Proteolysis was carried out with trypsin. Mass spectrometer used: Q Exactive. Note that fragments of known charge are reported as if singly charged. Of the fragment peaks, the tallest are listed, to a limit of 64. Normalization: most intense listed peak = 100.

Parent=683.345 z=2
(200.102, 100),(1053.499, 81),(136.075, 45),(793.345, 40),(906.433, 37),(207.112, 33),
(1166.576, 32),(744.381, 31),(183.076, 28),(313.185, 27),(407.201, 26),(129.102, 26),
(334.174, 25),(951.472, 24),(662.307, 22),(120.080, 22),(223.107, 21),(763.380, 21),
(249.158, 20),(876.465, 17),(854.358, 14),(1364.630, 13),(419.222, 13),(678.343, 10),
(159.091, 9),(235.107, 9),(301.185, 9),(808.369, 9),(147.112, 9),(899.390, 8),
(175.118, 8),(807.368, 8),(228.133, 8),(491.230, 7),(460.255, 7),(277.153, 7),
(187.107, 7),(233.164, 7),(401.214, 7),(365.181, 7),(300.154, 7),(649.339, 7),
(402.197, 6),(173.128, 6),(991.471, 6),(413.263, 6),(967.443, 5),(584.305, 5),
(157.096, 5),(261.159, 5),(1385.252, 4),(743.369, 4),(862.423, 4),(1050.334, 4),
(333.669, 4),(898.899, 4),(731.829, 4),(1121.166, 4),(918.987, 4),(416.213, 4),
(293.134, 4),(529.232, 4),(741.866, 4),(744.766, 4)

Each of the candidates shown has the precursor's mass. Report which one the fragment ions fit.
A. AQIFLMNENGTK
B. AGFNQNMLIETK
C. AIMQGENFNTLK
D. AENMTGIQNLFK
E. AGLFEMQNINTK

Candidate A. Matched b and y ions stand at 10 for A, 1 for B, 1 for C, 1 for D and 1 for E.

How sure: 0.99
Annotated peaks: 120.08 [imm F]; 129.10 [y1-H2O]; 147.11 [y1]; 183.08 [b2-NH3]; 200.10 [b2]; 233.16 [int IF-CO]; 261.16 [int IF]; 313.19 [b3]; 401.21 [y4-H2O]; 402.20 [y4-NH3]; 419.22 [y4]; 460.26 [b4]; 662.31 [y6]; 793.35 [y7]; 906.43 [y8]; 1053.50 [y9]; 1166.58 [y10]